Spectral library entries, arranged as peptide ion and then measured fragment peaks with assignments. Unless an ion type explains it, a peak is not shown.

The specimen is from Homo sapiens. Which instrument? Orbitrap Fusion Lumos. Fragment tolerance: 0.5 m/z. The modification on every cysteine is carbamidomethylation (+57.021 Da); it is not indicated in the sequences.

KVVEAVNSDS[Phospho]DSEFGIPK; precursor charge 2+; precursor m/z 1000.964
120.1 87 Imm-F
129.1 441 y1-H2O
147.1 162 y1
211.2 68 b2-NH3
228.2 101 b2
244.2 999 y2
327.3 88 b3
414.3 115 y4
439.3 74 b4-NH3
456.4 88 b4
527.3 125 b5
561.3 103 y5
598.5 88 a6
626.4 206 b6
773.3 76 y14++
777.5 74 y7
952.5 209 prec-H3PO4++
961.6 65 y9-H3PO4
How sure: 85%
Runners-up: KVVEAVNSDSDS[Phospho]EFGIPK (prob. 10%); KVVEAVNS[Phospho]DSDSEFGIPK (prob. 5%)